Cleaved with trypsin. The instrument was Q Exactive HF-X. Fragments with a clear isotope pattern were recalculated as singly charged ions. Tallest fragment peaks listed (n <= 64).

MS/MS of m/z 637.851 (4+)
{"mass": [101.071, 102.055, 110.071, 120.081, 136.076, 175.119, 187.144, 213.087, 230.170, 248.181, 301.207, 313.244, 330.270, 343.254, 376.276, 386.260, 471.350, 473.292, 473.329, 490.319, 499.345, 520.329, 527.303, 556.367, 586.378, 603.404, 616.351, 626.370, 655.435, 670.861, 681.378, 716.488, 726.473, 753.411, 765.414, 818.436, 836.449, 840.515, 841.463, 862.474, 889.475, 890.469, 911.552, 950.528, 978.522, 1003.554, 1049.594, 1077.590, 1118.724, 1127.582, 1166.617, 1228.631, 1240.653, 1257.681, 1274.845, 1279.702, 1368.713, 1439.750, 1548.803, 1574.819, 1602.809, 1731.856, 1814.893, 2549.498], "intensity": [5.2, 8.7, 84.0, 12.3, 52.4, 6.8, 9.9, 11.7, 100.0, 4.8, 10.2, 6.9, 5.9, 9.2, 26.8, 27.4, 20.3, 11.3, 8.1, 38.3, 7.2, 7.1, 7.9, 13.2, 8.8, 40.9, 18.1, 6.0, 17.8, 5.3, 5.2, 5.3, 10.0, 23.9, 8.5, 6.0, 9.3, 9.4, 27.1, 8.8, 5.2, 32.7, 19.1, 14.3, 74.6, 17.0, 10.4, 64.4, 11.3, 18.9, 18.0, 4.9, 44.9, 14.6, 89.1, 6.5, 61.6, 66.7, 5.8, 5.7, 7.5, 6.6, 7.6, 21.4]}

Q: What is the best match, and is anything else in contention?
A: (tmt)-APEVSQHVYQAYETILK(tmt)N, 0.99

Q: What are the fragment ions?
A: y2 +K(tmt)N (490.319), y3 +L (603.404), y4 +I (716.488), b1 +(tmt)-A (301.207), b3 +PE (527.303), b4 +V (626.370), b6 +SQ (841.463), b7 +H (978.522), b8 +V (1077.590), b9 +Y (1240.653), b10 +Q (1368.713), b11 +A (1439.750), b12 +Y (1602.809), b13 +E (1731.856), y2-NH3 (473.292), y3-NH3 (586.378), b14-H2O (1814.893), a7 (950.528), a8 (1049.594), a12 (1574.819), LK(tmt) internal (471.350), Q immonium (101.071), E immonium (102.055), H immonium (110.071), Y immonium (136.076), tag ion (230.170)

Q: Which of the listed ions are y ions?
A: y2, y3 and y4.

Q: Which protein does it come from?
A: AP-1 complex subunit beta-1 (AP1B1, Q10567), residues 932 to 949.